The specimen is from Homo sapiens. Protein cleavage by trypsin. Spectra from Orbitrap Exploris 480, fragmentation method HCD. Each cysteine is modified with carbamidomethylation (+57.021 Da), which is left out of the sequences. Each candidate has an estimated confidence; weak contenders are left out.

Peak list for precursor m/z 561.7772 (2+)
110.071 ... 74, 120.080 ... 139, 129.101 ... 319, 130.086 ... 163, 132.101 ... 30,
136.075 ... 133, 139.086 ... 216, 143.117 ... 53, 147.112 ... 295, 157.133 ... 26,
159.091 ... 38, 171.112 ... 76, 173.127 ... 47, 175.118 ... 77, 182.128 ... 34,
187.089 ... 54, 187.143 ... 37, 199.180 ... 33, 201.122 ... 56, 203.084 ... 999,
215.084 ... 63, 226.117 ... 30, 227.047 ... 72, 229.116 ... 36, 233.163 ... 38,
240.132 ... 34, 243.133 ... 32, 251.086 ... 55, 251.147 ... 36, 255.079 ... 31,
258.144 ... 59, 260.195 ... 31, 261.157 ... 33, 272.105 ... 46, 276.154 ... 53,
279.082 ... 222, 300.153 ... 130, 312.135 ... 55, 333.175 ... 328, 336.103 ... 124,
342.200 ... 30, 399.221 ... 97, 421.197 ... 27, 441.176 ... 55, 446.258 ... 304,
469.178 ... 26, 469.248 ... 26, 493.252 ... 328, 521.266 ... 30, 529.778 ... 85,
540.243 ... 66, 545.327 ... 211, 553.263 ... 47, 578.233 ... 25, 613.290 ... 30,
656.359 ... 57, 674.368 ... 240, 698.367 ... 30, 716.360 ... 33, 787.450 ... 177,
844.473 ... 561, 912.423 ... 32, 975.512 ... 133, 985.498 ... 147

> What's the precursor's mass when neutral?
1121.540 Da; that is (m/z − 1.00728) times 2.

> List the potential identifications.
1. M[Oxidation]MGLEVLGEK (95%)

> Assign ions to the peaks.
147.11 y1 | 276.15 y2 | 333.18 y3 | 446.26 y4 | 545.33 y5 | 674.37 y6 | 787.45 y7 | 844.47 y8 | 975.51 y9 | 279.08 b2 | 336.10 b3 | 578.23 b5 | 129.10 y1-H2O | 130.09 y1-NH3 | 258.14 y2-H2O | 656.36 y6-H2O | 215.08 b2-CH4SO | 272.11 b3-CH4SO | 251.09 a2 | 529.78 p-CH4SO²⁺ | 553.26 p-NH3²⁺ | 143.12 internal GL-CO | 171.11 internal GL | 201.12 internal EV-CO | 229.12 internal EV | 243.13 internal LE | 300.15 internal GLE | 342.20 internal LEV | 399.22 internal GLEV

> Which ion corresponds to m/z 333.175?
m/z: 333.175 | Ion: y3 | Description: the last 3 residues (GEK), charge 1+

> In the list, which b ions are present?
b2, b3 and b5.